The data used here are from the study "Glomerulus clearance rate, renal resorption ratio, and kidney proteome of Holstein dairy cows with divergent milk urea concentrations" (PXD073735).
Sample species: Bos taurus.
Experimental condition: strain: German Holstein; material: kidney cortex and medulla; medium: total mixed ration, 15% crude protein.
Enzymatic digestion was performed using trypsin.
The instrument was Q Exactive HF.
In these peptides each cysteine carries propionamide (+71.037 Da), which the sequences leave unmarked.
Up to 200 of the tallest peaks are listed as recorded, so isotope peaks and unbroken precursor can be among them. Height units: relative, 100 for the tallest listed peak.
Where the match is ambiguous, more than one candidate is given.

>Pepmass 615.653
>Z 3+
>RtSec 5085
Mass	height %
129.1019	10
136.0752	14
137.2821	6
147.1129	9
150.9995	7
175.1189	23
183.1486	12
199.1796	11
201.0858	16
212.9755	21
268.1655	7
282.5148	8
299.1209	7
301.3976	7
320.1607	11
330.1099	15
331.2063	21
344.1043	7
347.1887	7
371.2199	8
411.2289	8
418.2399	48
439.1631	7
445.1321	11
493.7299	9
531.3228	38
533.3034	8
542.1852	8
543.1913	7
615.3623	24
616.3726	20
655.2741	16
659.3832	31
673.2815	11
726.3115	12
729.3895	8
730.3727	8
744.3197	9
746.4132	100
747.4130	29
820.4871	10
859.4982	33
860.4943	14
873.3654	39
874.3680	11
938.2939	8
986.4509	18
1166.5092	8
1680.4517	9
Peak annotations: y1 +R (175.1189) | y3 +GV (331.2063) | y4 +S (418.2399) | y5 +L (531.3228) | y6 +Q (659.3832) | y7 +S (746.4132) | y8 +L (859.4982) | b2 +EA (201.0858) | b6 (673.2815) | b7 +A (744.3197) | b8 +E (873.3654) | b9 +L (986.4509) | y7-NH3 (729.3895) | b3-H2O (330.1099) | b4-H2O (445.1321) | b5-H2O (542.1852) | b6-H2O (655.2741) | b7-H2O (726.3115) | y7 iso1 (747.4130) | y8 iso1 (860.4943) | b8 iso1 (874.3680)
Matches:
1. EAM[+15.9949]DPIAELLSQLSGVR | 99%
Modified residues: oxidation on M3
Chemical formula: C78H133N21O28S
Calculated monoisotopic mass: 1843.9350 Da
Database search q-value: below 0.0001
Organism: Bos taurus
Order not fixed by the main ion series: E1-A2, M3-I6, G15-V16